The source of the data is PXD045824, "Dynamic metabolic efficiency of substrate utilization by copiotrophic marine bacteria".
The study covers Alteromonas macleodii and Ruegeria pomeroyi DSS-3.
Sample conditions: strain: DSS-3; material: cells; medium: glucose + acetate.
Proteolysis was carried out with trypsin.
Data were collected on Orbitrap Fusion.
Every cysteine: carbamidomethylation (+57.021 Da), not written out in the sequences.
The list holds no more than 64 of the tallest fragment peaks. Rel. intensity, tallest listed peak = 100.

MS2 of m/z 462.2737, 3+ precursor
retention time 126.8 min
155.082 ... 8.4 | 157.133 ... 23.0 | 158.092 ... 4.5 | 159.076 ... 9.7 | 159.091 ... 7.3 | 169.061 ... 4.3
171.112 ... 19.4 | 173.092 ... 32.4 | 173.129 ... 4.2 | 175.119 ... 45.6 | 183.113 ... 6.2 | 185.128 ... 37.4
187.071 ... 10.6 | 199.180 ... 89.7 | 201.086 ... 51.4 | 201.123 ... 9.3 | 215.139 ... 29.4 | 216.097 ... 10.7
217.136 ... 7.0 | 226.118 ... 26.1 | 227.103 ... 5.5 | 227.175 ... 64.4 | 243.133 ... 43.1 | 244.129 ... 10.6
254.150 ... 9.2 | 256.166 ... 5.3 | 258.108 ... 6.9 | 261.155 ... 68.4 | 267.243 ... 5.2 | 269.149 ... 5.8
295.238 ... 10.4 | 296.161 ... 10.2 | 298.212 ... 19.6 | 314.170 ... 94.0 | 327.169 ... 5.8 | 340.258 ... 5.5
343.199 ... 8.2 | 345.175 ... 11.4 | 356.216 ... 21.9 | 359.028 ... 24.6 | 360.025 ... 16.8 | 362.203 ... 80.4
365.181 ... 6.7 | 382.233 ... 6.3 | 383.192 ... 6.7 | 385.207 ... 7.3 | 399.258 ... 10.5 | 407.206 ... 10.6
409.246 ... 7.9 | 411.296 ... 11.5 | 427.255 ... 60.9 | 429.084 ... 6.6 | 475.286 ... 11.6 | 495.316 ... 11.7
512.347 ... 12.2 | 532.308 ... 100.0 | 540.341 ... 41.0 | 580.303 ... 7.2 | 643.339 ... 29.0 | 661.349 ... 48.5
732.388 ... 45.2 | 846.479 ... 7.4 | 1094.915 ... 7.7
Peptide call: LLLEALAEGLTNK, probability 0.99
Theoretical neutral mass: 1383.7973 Da
Mass error: +1.4 ppm
Species: Ruegeria pomeroyi
Measured neutral mass: 1383.799 Da
Order not fixed by the main ion series: E4-A5, N12-K13
Peak assignments: {"261.16": "y(2)", "362.20": "y(3)", "475.29": "y(4)", "532.31": "y(5)", "661.35": "y(6)", "732.39": "y(7)", "227.18": "b(2)", "340.26": "b(3)", "540.34": "b(5)", "244.13": "y(2)-17", "345.18": "y(3)-17", "173.09": "y(3)-17^2", "643.34": "y(6)-18", "199.18": "a(2)", "512.35": "a(5)", "157.13": "int(AL-28)", "159.08": "int(EG-28)", "169.06": "int(EG-18)", "171.11": "int(GL)", "185.13": "int(AL)", "187.07": "int(EG)", "201.09": "int(EA)", "215.14": "int(LT)", "216.10": "int(TN)", "243.13": "int(LE)", "256.17": "int(ALA)", "258.11": "int(AEG)", "296.16": "int(LEA-18)", "314.17": "int(LEA)", "356.22": "int(LLE)", "385.21": "int(EALA)", "427.26": "int(LLEA)"}